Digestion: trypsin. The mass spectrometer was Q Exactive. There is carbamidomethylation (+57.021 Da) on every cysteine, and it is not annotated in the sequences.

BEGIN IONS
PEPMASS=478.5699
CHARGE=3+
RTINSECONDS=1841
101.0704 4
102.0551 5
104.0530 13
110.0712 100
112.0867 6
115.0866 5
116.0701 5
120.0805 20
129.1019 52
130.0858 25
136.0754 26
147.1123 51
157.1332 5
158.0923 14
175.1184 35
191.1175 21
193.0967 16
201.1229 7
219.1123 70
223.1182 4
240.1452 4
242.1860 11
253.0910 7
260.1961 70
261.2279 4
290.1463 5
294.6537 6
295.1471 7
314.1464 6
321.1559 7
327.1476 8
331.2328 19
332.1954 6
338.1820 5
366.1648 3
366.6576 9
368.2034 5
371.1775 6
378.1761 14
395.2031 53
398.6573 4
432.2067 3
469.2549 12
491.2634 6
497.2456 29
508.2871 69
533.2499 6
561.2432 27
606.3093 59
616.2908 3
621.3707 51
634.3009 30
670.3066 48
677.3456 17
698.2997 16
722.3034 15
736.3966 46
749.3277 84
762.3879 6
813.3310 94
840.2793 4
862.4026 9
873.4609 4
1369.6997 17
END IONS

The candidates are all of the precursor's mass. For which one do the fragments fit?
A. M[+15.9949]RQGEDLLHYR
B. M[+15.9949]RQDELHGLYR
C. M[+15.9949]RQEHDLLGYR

The answer is C. Matched b and y ions by option: 3 for A, 4 for B and 11 for C.

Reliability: 99%
Matched peaks:
- 175.1184: y1
- 338.1820: y2
- 395.2031: y3
- 508.2871: y4
- 621.3707: y5
- 736.3966: y6
- 873.4609: y7
- 432.2067: b3
- 561.2432: b4
- 698.2997: b5
- 813.3310: b6
- 158.0923: y1-NH3
- 321.1559: y2-NH3
- 378.1761: y3-NH3
- 491.2634: y4-NH3
- 240.1452: b2-CH4SO
- 368.2034: b3-CH4SO
- 497.2456: b4-CH4SO
- 634.3009: b5-CH4SO
- 749.3277: b6-CH4SO
- 398.6573: b6-NH3²⁺
- 533.2499: a4
- 670.3066: a5
- 253.0910: HD internal
- 101.0704: imm Q
- 102.0551: imm E
- 104.0530: imm M
- 110.0712: imm H
- 112.0867: imm R-NH3
- 136.0754: imm Y